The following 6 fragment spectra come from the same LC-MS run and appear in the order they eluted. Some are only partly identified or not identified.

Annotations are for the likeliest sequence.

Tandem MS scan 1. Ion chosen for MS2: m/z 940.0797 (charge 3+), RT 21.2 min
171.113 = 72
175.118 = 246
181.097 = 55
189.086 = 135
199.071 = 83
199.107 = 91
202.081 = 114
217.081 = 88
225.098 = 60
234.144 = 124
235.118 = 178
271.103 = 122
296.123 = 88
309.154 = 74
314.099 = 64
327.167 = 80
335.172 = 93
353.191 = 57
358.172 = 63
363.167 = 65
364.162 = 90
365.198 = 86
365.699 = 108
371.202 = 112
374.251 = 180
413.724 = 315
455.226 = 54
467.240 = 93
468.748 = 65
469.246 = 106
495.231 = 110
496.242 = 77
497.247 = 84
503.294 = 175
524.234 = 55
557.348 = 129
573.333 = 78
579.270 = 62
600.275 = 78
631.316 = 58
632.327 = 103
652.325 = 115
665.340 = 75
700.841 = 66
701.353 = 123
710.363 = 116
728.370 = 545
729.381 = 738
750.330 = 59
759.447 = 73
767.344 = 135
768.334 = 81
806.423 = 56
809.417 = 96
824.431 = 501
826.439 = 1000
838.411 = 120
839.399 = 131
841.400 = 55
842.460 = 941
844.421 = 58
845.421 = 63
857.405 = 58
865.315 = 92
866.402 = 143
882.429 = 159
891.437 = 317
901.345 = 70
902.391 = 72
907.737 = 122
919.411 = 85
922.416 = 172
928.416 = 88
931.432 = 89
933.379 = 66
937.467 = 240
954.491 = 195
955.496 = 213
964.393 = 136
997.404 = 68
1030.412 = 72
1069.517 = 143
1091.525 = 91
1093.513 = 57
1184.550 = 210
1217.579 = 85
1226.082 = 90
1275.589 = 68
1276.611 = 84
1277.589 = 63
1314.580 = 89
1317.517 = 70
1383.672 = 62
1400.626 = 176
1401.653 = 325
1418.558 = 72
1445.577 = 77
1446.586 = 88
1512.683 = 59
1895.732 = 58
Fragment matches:
  175.12 y1+
  374.25 y3+
  503.29 y4+
  632.33 y5+
  729.38 y6+
  365.20 y6++
  826.44 y7+
  413.72 y7++
  954.49 y8+
  1069.52 y9+
  1184.55 y10+
  1400.63 y12+
  202.08 b2+
  865.32 b7+
  964.39 b8+
  809.42 y7-NH3+
  937.47 y8-NH3+
  468.75 y8-H2O++
  469.25 y8-NH3++
  919.41 y16-NH3++
  271.10 b3-H3PO4+
  767.34 b7-H3PO4+
  866.40 b8-H3PO4+
  309.15 int PTQ-H2O
  327.17 int PTQ
  358.17 int TQQ
  455.23 int PTQQ
  497.25 int PENR
  524.23 int PPEEA
  652.33 int PPEEAK
  955.50 y8+ iso1
Top hit: SNS(ph)PENRVPTQQSEDDQPPEEAKR, probability 0.95
Calculated mass: 2817.2203 Da | Matched intensity: 41% | Bond coverage: 13 of 23 | Neutral mass: 2817.217 Da

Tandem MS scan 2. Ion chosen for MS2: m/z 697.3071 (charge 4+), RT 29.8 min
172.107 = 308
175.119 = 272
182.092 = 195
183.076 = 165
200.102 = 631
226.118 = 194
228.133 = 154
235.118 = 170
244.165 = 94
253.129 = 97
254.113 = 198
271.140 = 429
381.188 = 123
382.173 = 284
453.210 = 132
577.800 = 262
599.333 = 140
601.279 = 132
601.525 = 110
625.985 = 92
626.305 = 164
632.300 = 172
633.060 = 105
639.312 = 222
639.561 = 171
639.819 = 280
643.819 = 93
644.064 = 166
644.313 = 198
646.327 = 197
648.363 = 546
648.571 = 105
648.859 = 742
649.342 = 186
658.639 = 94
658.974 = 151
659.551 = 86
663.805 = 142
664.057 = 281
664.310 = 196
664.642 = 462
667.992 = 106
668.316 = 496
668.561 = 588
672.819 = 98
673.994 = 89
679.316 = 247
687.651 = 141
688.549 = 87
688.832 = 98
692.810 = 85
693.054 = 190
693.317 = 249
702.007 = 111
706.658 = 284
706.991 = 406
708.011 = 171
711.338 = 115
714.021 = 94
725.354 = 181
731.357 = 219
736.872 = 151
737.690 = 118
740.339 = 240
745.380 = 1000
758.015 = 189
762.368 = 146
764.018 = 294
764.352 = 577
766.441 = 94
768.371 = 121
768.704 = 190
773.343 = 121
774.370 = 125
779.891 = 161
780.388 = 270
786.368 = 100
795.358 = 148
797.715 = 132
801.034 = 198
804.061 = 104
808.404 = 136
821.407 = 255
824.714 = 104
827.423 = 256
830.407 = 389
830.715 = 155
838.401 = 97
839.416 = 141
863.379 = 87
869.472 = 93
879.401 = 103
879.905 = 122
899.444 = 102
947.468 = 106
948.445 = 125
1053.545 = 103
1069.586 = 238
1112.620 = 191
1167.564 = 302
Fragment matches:
  175.12 y1+
  599.33 y5+
  827.42 y7+
  577.80 y11++
  646.33 y12++
  745.38 y14++
  879.40 y16++
  664.64 y18+++
  200.10 b2+
  271.14 b3+
  736.87 y14-NH3++
  779.89 y15-H3PO4++
  830.41 y16-H3PO4++
  947.47 y18-H3PO4++
  182.09 b2-H2O+
  183.08 b2-NH3+
  253.13 b3-H2O+
  254.11 b3-NH3+
  381.19 b4-H2O+
  382.17 b4-NH3+
  453.21 b5-NH3+
  172.11 a2+
  692.81 p-H2O++++
  693.05 p-NH3++++
  780.39 y15-H3PO4++ iso1
  879.91 y16++ iso1
Top hit: QAAQATGS(ph)PHTS(ph)PTHGGGRPMPMPVR, probability 0.75 or QAAQAT(ph)GSPHTS(ph)PTHGGGRPMPMPVR, probability 0.10
The fragments leave the site open.
Neutral mass: 2785.199 Da

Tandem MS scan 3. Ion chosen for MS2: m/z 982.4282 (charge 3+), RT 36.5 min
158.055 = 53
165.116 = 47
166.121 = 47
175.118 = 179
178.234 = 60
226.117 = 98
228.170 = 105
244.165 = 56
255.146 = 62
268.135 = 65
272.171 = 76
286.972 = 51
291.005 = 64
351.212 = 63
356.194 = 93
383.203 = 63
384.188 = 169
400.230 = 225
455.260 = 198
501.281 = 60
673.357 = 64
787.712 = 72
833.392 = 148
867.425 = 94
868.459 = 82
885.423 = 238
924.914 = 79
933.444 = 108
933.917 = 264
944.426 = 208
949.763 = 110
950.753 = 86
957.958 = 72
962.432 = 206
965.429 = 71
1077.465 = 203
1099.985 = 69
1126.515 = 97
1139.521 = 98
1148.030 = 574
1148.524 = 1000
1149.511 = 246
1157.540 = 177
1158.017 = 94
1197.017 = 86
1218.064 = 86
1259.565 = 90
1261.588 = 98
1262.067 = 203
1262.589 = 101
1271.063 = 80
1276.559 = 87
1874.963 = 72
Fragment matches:
  175.12 y1+
  400.23 y3+
  501.28 y4+
  673.36 y6+
  833.39 y7+
  962.43 y8+
  1077.47 y9+
  1276.56 y11+
  1099.99 y19++
  1197.02 y21++
  228.17 b2+
  383.20 y3-NH3+
  944.43 y8-H2O+
  1148.03 y21-H3PO4++
  455.26 b5-H3PO4+
  885.42 b8-H2O+
  949.76 p-H3PO4+++
  351.21 int PPR
  1148.52 y21-H3PO4++ iso1
Top hit: VKSGT(ph)PPRPGS(ph)VTNMQADEC(cam)TATPQR, probability 0.35 or VKSGT(ph)PPRPGSVT(ph)NMQADEC(cam)TATPQR, probability 0.30 or VKS(ph)GTPPRPGS(ph)VTNMQADEC(cam)TATPQR, probability 0.10 or VKS(ph)GTPPRPGSVT(ph)NMQADEC(cam)TATPQR, probability 0.10
The fragments leave the site open.
Neutral mass: 2944.263 Da

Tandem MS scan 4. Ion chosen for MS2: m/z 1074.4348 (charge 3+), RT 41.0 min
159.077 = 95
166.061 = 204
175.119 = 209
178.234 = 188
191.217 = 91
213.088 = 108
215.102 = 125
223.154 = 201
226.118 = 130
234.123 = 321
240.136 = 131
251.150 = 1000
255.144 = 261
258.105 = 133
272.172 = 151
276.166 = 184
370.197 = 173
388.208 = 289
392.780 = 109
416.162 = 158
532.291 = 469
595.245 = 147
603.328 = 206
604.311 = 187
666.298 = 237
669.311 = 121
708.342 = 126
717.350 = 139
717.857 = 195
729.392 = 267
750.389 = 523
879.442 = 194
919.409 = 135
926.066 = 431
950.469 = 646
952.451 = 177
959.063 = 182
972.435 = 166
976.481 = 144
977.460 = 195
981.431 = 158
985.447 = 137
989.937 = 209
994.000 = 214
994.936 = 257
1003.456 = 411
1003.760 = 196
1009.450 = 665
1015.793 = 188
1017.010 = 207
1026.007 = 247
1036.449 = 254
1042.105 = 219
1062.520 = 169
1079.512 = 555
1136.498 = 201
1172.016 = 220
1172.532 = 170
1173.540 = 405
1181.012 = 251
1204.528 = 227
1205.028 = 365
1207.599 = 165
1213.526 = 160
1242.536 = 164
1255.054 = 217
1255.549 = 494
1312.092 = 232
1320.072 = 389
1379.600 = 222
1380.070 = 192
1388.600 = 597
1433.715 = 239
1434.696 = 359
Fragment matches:
  175.12 y1+
  272.17 y2+
  532.29 y4+
  603.33 y5+
  750.39 y6+
  879.44 y7+
  950.47 y8+
  1079.51 y9+
  1207.60 y10+
  604.31 y10++
  1433.72 y12+
  717.35 y12++
  994.94 y17++
  251.15 b2+
  388.21 b3+
  666.30 b5+
  255.14 y2-NH3+
  708.34 y12-H2O++
  1003.46 y18-H3PO4++
  370.20 b3-H2O+
  223.15 a2+
  717.86 y12++ iso1
Top hit: LHHYDERS(ph)DGESDS(ph)PEKEAEFAPYPR, probability 0.40 or LHHYDERSDGES(ph)DS(ph)PEKEAEFAPYPR, probability 0.35 or LHHYDERS(ph)DGES(ph)DSPEKEAEFAPYPR, probability 0.20
The fragments leave the site open.
Neutral mass: 3220.283 Da

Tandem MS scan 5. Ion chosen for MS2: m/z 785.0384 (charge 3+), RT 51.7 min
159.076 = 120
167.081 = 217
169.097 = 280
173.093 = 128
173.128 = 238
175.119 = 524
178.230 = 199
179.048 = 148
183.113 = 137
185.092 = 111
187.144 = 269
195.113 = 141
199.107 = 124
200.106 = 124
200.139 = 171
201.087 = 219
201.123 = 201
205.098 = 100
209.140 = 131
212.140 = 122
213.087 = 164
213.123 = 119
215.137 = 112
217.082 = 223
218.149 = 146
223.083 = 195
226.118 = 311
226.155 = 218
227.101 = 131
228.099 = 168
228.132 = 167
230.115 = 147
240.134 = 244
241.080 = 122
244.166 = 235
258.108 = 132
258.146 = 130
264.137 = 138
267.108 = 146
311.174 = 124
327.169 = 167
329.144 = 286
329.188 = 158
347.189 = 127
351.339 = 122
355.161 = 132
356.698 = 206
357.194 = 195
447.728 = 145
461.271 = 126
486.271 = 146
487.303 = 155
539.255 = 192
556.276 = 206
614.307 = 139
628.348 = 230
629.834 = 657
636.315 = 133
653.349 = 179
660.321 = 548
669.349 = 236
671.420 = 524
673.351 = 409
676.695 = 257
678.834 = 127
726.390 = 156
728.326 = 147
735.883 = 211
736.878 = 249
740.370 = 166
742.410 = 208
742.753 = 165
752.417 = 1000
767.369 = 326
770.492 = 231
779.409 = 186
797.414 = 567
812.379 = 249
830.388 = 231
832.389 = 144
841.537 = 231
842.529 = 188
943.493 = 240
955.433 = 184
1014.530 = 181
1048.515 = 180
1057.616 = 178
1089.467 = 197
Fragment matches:
  218.15 y2+
  347.19 y3+
  660.32 y6+
  228.13 b2+
  556.28 b5+
  669.35 b6+
  797.41 b8+
  201.12 y2-NH3+
  329.19 y3-H2O+
  830.39 y8-H3PO4+
  539.26 b5-NH3+
  779.41 b8-H2O+
  200.14 a2+
Top hit: QVQEAIAGISSAAQATS(ph)PTDEAK, probability 0.60 or QVQEAIAGISSAAQAT(ph)SPTDEAK, probability 0.25
The fragments leave the site open.
Neutral mass: 2352.093 Da

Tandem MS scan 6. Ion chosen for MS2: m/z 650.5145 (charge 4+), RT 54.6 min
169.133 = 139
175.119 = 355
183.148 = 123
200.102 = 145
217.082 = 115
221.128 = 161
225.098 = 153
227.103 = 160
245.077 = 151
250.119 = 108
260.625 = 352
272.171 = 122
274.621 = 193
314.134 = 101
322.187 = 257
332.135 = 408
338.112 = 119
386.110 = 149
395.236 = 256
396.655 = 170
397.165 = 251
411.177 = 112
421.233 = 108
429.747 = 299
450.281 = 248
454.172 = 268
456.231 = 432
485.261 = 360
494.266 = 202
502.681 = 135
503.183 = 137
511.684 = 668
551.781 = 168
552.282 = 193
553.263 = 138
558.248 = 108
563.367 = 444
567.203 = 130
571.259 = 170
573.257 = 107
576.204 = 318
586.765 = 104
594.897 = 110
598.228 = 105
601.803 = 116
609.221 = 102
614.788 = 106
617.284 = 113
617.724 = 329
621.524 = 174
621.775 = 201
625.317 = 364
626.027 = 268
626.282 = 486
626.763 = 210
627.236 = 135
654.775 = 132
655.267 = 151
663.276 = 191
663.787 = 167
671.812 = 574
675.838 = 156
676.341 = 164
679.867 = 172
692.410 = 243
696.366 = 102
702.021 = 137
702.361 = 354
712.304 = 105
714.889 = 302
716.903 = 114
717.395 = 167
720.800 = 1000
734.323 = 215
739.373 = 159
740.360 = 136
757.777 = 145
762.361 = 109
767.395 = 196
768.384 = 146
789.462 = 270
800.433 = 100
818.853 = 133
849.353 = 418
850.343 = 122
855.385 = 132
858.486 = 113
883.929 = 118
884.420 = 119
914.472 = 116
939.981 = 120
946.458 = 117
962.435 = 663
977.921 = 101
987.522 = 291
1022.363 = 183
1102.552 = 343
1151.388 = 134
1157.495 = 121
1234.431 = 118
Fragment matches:
  175.12 y1+
  322.19 y2+
  450.28 y3+
  563.37 y4+
  692.41 y5+
  789.46 y6+
  395.24 y6++
  225.10 b2+
  411.18 b3+
  274.62 b4++
  332.14 b5++
  396.66 b6++
  454.17 b7++
  1022.36 b8+
  511.68 b8++
  576.20 b9++
  757.78 b12++
  858.49 y7-H3PO4+
  429.75 y7-H3PO4++
  987.52 y8-H3PO4+
  494.27 y8-H3PO4++
  1102.55 y9-H3PO4+
  551.78 y9-H3PO4++
  625.32 y10-H3PO4++
  675.84 y11-H3PO4++
  740.36 y12-H3PO4++
  855.39 y14-H3PO4++
  502.68 b8-H2O++
  567.20 b9-H2O++
  1234.43 b10-H2O+
  617.72 b10-H2O++
  626.03 p-H3PO4++++
  503.18 b8-H2O++ iso1
  552.28 y9-H3PO4++ iso1
  626.28 p-H3PO4++++ iso1
  676.34 y11-H3PO4++ iso1
Top hit: HSWHDEDDETFDES(ph)PELKFR, probability 0.99
Calculated mass: 2598.0336 Da | Matched intensity: 43% | Bond coverage: 15 of 19 | Neutral mass: 2598.029 Da

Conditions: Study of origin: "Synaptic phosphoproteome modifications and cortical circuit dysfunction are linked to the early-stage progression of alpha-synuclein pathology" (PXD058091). The sample was sourced from Mus musculus. Experimental condition: strain: C57; material: sensorimotor cortex homogenate; treatment: alpha-synuclein preformed fibrils; time: 3 months post-injection; extract: phosphopeptide enrichment (PolyMAC). Digest: trypsin. Instrument: Orbitrap Fusion Lumos (fragmentation by HCD).